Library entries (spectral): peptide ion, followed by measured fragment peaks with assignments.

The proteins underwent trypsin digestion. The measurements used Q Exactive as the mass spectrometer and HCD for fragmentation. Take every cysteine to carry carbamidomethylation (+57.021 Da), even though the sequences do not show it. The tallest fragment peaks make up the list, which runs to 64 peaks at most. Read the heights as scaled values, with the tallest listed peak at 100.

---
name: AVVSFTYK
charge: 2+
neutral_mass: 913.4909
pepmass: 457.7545
mzs: [100.112, 101.071, 102.055, 104.053, 110.072, 120.081, 129.103, 130.087, 136.076, 143.118, 147.113, 157.134, 169.134, 171.113, 171.149, 175.120, 185.129, 185.165, 187.108, 187.144, 197.129, 200.140, 213.160, 215.138, 221.129, 226.119, 233.165, 284.171, 288.119, 303.203, 310.173, 311.217, 318.145, 336.157, 357.164, 358.162, 359.158, 371.228, 372.233, 411.225, 417.213, 419.551, 435.226, 470.249, 471.248, 472.246, 482.237, 558.292, 559.318, 629.308, 632.361, 645.326, 653.315, 671.310, 672.315, 688.364, 703.401, 730.353, 740.332, 744.393, 786.442, 811.433, 816.482, 843.448]
intensities: [6, 6, 5, 7, 15, 25, 19, 8, 14, 100, 20, 24, 5, 37, 5, 10, 10, 45, 4, 5, 5, 17, 12, 5, 8, 16, 5, 5, 5, 10, 13, 5, 6, 6, 6, 6, 7, 5, 16, 12, 4, 5, 6, 7, 7, 9, 16, 10, 9, 11, 6, 34, 6, 11, 17, 23, 38, 22, 5, 59, 5, 10, 7, 5]
annotation: [null, null, null, null, null, "imm. F", "y1-H2O", "y1-NH3", "imm. Y", "a2", "y1", null, null, "b2", null, null, null, null, null, null, null, null, null, null, null, null, null, null, null, null, "y2", null, "int. SFT-H2O", "int. SFT", null, null, null, null, null, "y3", null, null, "int. VSFT", null, null, null, null, "y4", null, null, null, "y5", null, null, null, null, null, null, null, "y6", null, null, null, null]
Certainty: 0.99